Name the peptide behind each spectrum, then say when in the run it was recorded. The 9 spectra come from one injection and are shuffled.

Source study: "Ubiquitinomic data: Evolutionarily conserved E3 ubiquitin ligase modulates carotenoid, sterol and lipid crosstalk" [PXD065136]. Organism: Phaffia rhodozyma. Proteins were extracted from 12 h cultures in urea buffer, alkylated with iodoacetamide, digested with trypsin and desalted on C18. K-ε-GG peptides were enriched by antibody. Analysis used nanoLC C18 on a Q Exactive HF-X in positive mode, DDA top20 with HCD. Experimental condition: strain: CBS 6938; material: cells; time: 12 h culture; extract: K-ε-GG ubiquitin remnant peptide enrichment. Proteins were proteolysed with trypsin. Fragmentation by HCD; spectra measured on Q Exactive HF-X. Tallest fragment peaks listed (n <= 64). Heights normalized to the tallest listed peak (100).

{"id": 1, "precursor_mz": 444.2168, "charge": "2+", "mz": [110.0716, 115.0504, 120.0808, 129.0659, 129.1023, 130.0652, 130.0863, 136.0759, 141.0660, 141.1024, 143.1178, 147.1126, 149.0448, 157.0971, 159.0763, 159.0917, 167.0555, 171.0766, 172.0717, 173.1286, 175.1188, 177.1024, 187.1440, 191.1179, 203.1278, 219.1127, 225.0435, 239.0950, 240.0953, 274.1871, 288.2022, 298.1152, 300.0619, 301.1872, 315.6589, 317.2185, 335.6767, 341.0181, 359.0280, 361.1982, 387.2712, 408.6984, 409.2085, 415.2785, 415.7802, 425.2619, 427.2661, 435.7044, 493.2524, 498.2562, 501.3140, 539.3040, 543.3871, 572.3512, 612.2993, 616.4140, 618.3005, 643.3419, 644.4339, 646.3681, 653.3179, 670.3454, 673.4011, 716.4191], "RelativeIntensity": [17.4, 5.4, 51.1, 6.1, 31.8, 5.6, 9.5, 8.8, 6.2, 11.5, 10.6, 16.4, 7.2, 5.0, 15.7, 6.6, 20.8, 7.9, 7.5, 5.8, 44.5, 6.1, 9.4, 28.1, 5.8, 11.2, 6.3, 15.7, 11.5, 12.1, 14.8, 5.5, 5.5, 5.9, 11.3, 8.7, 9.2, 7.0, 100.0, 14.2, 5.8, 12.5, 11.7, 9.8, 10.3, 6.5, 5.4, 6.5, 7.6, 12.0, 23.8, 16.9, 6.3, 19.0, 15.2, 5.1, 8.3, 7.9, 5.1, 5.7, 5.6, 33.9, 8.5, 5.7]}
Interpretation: AGFNHWR (confidence 0.99)
Labelled peaks: immonium H at 110.0716, immonium F at 120.0808, b2 at 129.0659, immonium W at 159.0917, y1 at 175.1188, y2 at 361.1982, y6²⁺ at 408.6984, prec-NH3²⁺ at 435.7044, y3 at 498.2562, y4 at 612.2993
RT: 29.1 min

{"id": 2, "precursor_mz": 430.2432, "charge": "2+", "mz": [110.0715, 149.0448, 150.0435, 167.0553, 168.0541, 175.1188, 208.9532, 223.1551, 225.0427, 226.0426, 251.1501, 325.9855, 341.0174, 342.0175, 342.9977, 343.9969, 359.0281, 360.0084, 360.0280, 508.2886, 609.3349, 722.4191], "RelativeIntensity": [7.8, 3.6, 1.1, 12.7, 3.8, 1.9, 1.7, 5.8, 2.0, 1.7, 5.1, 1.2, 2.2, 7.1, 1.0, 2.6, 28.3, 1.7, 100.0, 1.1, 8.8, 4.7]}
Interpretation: HLTGYLR (confidence 0.99)
Labelled peaks: immonium H at 110.0715, y1 at 175.1188, a2 at 223.1551, b2 at 251.1501, y4 at 508.2886, y5 at 609.3349, y6 at 722.4191
RT: 26.1 min

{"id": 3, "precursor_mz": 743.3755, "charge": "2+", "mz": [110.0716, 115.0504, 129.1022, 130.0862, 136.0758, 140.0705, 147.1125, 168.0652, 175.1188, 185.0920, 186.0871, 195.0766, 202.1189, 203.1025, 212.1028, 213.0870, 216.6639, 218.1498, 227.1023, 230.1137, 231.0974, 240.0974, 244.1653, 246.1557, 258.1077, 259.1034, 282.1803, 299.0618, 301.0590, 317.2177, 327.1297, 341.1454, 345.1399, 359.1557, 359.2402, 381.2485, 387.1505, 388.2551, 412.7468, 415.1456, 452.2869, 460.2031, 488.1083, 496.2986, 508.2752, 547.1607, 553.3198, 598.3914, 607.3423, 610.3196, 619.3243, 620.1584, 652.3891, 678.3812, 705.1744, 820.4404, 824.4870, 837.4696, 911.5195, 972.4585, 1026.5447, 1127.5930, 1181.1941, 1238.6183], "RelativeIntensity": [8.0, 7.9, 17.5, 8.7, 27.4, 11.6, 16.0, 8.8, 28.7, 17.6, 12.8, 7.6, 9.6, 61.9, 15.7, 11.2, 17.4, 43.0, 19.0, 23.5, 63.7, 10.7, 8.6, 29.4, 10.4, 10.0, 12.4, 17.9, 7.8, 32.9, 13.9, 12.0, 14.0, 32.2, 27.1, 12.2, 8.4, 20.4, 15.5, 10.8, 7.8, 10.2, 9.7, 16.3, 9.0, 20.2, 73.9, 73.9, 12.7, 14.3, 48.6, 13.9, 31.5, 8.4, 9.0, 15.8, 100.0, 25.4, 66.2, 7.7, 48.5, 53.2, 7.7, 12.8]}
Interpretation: TEQTDSPEPLAVAK (confidence 0.99)
Labelled peaks: y1-H2O at 129.1022, y1-NH3 at 130.0862, y1 at 147.1125, int. SP at 185.0920, int. QT-CO at 202.1189, a2 at 203.1025, int. QT-H2O at 212.1028, b2-H2O at 213.0870, y2 at 218.1498, int. PE at 227.1023, int. QT at 230.1137, b2 at 231.0974, int. EQ-H2O at 240.0974, int. EQ at 258.1077, int. PLA at 282.1803, y3 at 317.2177, int. QTD-H2O at 327.1297, b3-H2O at 341.1454, int. QTD at 345.1399, b3 at 359.1557, int. PLAV at 381.2485, y4 at 388.2551, y8²⁺ at 412.7468, int. PLAVA at 452.2869, b4 at 460.2031, int. PEPLA at 508.2752, y6 at 598.3914, int. PEPLAV at 607.3423, y12-H2O²⁺ at 619.3243, y8 at 824.4870, y9 at 911.5195, y10 at 1026.5447, y11 at 1127.5930, y12-NH3 at 1238.6183
RT: 40.0 min

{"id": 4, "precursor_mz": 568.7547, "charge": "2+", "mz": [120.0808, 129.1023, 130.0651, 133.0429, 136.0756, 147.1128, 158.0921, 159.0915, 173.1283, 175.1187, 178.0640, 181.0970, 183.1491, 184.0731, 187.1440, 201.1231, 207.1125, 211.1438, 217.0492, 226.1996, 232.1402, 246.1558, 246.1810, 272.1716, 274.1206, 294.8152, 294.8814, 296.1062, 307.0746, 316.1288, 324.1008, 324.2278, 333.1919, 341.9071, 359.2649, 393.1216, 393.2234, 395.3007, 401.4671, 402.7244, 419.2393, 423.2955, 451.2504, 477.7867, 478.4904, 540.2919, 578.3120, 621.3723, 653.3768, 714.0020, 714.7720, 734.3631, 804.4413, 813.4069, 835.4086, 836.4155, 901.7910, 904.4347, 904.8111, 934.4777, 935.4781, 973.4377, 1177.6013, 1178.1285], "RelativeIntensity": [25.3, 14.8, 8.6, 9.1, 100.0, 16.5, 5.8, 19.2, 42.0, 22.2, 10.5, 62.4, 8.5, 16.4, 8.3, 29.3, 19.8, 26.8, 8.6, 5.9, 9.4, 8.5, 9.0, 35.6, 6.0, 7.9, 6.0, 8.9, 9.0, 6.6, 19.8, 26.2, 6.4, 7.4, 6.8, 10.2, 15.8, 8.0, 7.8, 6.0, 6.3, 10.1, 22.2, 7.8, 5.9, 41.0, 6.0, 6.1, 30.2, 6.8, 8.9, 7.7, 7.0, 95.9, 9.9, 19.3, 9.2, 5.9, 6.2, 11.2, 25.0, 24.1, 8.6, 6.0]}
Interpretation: YC[Carbamidomethyl]C[Carbamidomethyl]LFFAR (confidence 0.99)
Labelled peaks: immonium F at 120.0808, immonium C(cam) at 133.0429, immonium Y at 136.0756, y1-NH3 at 158.0921, y1 at 175.1187, y2 at 246.1558, a2 at 296.1062, b2 at 324.1008, y3 at 393.2234, y4 at 540.2919, y5 at 653.3768, y6 at 813.4069, y7 at 973.4377
RT: 79.7 min

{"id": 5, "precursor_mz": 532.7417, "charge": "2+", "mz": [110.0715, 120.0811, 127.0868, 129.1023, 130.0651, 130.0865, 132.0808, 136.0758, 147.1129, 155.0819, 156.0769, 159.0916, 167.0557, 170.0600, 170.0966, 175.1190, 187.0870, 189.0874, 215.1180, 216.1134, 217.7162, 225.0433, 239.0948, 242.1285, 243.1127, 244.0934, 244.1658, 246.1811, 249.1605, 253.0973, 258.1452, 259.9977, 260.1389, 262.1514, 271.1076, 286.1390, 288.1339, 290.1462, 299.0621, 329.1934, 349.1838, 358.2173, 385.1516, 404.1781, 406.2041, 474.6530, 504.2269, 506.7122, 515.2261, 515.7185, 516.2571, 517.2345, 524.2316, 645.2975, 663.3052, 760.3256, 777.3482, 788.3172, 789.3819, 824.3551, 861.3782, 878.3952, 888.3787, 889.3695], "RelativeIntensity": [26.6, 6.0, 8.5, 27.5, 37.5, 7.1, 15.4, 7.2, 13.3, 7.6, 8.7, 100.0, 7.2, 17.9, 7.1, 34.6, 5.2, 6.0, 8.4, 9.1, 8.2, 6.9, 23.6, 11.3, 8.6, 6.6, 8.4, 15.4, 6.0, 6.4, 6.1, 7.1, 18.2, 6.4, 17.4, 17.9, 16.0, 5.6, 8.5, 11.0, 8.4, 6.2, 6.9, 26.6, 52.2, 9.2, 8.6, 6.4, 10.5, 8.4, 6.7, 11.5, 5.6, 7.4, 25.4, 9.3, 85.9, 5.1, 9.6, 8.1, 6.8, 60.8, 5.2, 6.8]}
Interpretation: WTNEQGSSR (confidence 0.99)
Labelled peaks: immonium W at 159.0916, y1 at 175.1190, int. NE at 244.0934, a2 at 260.1389, y2 at 262.1514, b2 at 288.1339, y3 at 349.1838, b3-NH3 at 385.1516, y4 at 406.2041, y5-H2O at 516.2571, y5-NH3 at 517.2345, prec-NH3²⁺ at 524.2316, y6-H2O at 645.2975, y6 at 663.3052, y7-NH3 at 760.3256, y7 at 777.3482, y8 at 878.3952
RT: 10.9 min

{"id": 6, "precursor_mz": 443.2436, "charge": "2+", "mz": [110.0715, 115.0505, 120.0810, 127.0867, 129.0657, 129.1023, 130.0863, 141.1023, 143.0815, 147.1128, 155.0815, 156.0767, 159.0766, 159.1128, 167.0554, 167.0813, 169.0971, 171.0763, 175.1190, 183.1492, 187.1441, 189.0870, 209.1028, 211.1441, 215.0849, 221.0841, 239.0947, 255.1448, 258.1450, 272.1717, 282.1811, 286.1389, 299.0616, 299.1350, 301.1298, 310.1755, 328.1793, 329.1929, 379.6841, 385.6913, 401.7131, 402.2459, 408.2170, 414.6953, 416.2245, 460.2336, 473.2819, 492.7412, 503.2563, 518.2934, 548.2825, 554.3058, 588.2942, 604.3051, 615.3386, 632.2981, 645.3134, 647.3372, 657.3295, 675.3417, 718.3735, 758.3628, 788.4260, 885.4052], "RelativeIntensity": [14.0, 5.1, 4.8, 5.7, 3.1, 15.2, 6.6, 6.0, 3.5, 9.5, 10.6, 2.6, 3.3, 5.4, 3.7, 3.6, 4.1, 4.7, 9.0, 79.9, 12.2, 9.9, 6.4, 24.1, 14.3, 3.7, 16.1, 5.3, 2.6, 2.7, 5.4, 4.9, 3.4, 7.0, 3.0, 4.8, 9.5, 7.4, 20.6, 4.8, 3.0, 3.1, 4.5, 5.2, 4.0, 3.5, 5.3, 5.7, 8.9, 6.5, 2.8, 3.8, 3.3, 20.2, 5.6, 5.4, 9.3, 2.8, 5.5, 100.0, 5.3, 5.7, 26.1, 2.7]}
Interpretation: PIATSSGPR (confidence 0.99)
Labelled peaks: int. GP-CO at 127.0867, int. GP at 155.0815, int. TS-H2O at 171.0763, y1 at 175.1190, a2 at 183.1492, int. TS at 189.0870, b2 at 211.1441, y2-NH3 at 255.1448, y2 at 272.1717, b3 at 282.1811, y3 at 329.1929, y4 at 416.2245, y5 at 503.2563, y6 at 604.3051, y7-H2O at 657.3295, y7 at 675.3417, y8 at 788.4260
RT: 12.4 min

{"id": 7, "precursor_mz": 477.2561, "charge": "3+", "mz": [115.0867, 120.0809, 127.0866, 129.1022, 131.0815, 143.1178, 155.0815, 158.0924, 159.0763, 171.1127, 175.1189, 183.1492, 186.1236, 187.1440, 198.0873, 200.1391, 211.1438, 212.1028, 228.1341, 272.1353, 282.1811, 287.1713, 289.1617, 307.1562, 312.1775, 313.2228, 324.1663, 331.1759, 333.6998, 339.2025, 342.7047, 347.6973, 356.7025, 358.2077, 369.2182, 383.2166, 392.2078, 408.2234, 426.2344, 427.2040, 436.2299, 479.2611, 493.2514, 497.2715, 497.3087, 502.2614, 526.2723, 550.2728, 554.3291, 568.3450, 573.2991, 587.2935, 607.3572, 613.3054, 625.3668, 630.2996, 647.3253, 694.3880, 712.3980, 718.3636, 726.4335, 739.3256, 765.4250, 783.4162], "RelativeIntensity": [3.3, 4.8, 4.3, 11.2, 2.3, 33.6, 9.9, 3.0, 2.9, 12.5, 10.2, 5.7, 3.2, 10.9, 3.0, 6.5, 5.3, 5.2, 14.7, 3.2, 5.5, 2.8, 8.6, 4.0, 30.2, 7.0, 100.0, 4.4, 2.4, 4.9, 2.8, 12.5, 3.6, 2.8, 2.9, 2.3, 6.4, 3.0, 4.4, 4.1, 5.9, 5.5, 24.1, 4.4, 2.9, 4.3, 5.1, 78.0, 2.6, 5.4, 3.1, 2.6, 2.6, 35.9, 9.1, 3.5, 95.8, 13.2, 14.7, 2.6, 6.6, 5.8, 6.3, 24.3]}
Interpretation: TGKPLAGSAPGGFGGR (confidence 0.99)
Labelled peaks: immonium F at 120.0809, int. PG-CO at 127.0866, a2 at 131.0815, int. PG at 155.0815, y1-NH3 at 158.0924, b2 at 159.0763, y1 at 175.1189, int. PL-CO at 183.1492, int. GK at 186.1236, int. PL at 211.1438, int. PGG at 212.1028, y3-NH3 at 272.1353, int. PLA at 282.1811, b3 at 287.1713, y3 at 289.1617, y7²⁺ at 324.1663, int. PLAG at 339.2025, b8-H2O²⁺ at 347.6973, b8²⁺ at 356.7025, b9-H2O²⁺ at 383.2166, int. PLAGS at 426.2344, y4 at 436.2299, y5 at 493.2514, int. PLAGSA at 497.2715, b5 at 497.3087, y6 at 550.2728, b6 at 568.3450, b7-H2O at 607.3572, b7 at 625.3668, y7-NH3 at 630.2996, y7 at 647.3253, b8-H2O at 694.3880, b8 at 712.3980, y8 at 718.3636, b9-H2O at 765.4250
RT: 33.0 min

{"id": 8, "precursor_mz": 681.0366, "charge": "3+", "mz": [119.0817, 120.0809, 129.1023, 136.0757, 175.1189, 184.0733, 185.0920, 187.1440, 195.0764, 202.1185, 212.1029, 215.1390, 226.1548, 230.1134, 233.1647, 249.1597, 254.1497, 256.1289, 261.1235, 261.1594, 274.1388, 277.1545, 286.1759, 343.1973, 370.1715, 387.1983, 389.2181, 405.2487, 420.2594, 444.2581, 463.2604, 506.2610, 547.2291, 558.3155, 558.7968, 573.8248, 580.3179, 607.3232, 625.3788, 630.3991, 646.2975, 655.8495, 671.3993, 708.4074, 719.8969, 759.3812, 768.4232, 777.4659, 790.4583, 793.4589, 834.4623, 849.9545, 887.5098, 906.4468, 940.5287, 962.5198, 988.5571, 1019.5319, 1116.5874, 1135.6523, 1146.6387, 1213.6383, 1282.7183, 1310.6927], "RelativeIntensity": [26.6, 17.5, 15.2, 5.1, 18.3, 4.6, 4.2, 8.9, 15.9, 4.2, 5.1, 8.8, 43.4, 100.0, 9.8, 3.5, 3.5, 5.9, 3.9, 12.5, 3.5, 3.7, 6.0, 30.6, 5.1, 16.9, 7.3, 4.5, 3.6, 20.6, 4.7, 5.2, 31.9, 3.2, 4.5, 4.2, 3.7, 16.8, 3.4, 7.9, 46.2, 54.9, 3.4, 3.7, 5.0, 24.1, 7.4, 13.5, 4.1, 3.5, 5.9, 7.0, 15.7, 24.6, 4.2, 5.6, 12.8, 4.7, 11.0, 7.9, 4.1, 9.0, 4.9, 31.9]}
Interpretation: TQIYPKPPPLFIVC[Carbamidomethyl]PDR (confidence 0.99)
Labelled peaks: immonium F at 120.0809, immonium Y at 136.0757, y1 at 175.1189, a2 at 202.1185, b2-H2O at 212.1029, int. PK at 226.1548, b2 at 230.1134, int. LF-CO at 233.1647, int. IY-CO at 249.1597, int. YP at 261.1235, int. LF at 261.1594, int. IY at 277.1545, b3 at 343.1973, y3-NH3 at 370.1715, y3 at 387.1983, int. YPK at 389.2181, int. PPPL at 405.2487, int. PKPP at 420.2594, b8²⁺ at 463.2604, b4 at 506.2610, y4 at 547.2291, y9²⁺ at 558.7968, y10²⁺ at 607.3232, int. PKPPPL at 630.3991, y5 at 646.2975, y11²⁺ at 655.8495, y12²⁺ at 719.8969, y6 at 759.3812, y13²⁺ at 768.4232, y14²⁺ at 849.9545, y7 at 906.4468, y8 at 1019.5319, y9 at 1116.5874, b10 at 1135.6523, y10 at 1213.6383, b11 at 1282.7183, y11 at 1310.6927
RT: 84.5 min

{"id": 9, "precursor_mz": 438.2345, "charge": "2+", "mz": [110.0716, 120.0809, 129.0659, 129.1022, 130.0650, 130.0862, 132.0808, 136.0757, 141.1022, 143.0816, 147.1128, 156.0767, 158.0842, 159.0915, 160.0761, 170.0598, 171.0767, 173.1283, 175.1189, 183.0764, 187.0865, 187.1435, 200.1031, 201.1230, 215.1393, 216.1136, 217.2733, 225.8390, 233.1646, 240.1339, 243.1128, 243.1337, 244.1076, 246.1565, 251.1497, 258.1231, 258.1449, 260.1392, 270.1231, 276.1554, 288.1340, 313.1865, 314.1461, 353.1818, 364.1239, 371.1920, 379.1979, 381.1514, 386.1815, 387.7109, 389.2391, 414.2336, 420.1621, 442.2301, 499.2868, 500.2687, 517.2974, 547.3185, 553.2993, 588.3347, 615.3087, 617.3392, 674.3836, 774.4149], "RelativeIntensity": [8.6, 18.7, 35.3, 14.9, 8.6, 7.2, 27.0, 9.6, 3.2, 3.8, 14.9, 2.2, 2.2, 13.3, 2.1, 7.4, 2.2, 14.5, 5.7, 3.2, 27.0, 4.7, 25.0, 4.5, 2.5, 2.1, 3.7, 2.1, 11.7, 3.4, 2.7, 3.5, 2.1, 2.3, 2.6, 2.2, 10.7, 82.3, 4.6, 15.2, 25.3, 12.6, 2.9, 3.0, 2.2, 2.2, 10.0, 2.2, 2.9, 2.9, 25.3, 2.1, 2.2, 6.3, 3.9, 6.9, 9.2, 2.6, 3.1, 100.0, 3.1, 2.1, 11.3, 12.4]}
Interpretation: TWAQLEK (confidence 0.99)
Labelled peaks: y1-H2O at 129.1022, y1-NH3 at 130.0862, y1 at 147.1128, immonium W at 159.0915, int. AQ at 200.1031, int. LE-CO at 215.1393, int. LE at 243.1337, int. WA at 258.1231, y2-H2O at 258.1449, a2 at 260.1392, b2-H2O at 270.1231, y2 at 276.1554, b2 at 288.1340, int. AQL at 313.1865, int. QLE-H2O at 353.1818, int. QLE at 371.1920, y6-NH3²⁺ at 379.1979, int. WAQ at 386.1815, y6²⁺ at 387.7109, y3 at 389.2391, int. AQLE at 442.2301, y4-H2O at 499.2868, y4-NH3 at 500.2687, y4 at 517.2974, y5 at 588.3347, y6 at 774.4149
RT: 40.4 min